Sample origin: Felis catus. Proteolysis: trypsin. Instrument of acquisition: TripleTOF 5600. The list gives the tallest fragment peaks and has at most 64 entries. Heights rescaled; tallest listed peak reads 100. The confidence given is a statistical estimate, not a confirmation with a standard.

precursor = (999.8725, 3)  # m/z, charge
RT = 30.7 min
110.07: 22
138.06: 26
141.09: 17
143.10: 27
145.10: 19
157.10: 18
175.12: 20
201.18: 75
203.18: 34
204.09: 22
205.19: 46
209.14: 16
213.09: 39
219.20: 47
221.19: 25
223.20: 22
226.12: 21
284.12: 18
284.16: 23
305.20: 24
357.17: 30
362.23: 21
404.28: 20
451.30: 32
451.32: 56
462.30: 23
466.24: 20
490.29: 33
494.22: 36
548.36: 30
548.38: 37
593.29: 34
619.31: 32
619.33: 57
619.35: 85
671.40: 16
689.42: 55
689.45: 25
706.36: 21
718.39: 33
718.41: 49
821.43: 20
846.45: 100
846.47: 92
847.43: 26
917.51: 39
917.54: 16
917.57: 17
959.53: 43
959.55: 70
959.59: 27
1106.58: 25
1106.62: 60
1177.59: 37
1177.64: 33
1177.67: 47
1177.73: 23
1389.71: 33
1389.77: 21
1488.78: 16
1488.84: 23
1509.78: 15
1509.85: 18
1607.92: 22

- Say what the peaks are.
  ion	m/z
imm H	110.07
b1	362.23
y1	451.32
a3	462.30
b3	490.29
b4	619.33
y3-H2O	671.40
y3	689.42
int(PQMHVI)	706.36
b5	718.41
b6	846.47
y5	917.54
b7	959.55
b8	1106.62
b9	1177.64
b11	1389.71
b12	1488.78
y10	1509.78

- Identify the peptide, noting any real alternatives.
  (itraq8)-GGAEVQIFAPDVPQMHVIDHTK(itraq8)
Conf.: 99%

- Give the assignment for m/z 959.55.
  That's b7 at m/z 959.55, in other words the first 7 residues (GGAEVQI), charge 1+.

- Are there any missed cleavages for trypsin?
  None were missed.

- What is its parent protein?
  ES1 protein homolog, mitochondrial (A0ABI7YVD9), residues 69 to 90 (not unique: other genes encoding it, 5).

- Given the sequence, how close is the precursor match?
  The deviation from the calculated m/z of 999.8741 is -1.6 ppm.